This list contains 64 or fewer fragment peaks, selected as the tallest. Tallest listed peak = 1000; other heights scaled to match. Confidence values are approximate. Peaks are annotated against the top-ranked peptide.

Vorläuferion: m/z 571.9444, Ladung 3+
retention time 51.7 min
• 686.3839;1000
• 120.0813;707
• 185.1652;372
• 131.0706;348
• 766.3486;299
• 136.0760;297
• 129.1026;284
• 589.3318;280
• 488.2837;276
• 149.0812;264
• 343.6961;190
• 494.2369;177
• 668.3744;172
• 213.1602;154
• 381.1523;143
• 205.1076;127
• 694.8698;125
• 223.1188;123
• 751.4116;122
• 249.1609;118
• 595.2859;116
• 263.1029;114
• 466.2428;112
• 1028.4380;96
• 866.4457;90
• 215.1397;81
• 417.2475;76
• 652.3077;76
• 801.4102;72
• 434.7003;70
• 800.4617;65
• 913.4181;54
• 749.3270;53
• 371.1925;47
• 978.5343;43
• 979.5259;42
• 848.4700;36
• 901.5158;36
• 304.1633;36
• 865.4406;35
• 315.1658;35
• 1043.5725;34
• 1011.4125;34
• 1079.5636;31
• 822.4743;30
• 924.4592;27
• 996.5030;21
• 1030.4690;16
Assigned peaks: 304.1633 (y2+), 417.2475 (y3+), 488.2837 (y4+), 589.3318 (y5+), 686.3839 (y6+), 343.6961 (y6++), 801.4102 (y7+), 381.1523 (b4+), 494.2369 (b5+), 595.2859 (b6+), 652.3077 (b7+), 766.3486 (b8+), 913.4181 (b9+), 1028.4380 (b10+), 668.3744 (y6-H2O+), 749.3270 (b8-NH3+), 1011.4125 (b10-NH3+), 466.2428 (a5+), 215.1397 (internal IT), 263.1029 (internal FD), 120.0813 (immonium F)
Ranked matches:
1. GGEHITGNFDPTALER [firm, 99%]
Modifications: none | Error: -0.3 ppm | Bond coverage: 11 of 15 | Source protein: AAA family ATPase, putative (PF3D7_0707400, C0H4M1) | Location: 27-42 | Organism: Plasmodium falciparum | Stretches of unproven order: G1-H4, E15-R16

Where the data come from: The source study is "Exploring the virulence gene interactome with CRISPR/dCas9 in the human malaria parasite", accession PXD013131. Sampled organism(s): Plasmodium falciparum 3D7. Formaldehyde cross-linked ring-stage parasites, nuclear chromatin sonicated, anti-HA immunoprecipitation of dCas9-3HA, on-bead trypsin/LysC digestion, C18 StageTip desalting; nanoLC-MS/MS data-dependent label-free on Q Exactive HF-X. Digestion enzyme: trypsin. The instrument was Q Exactive HF-X, and the fragmentation method was HCD.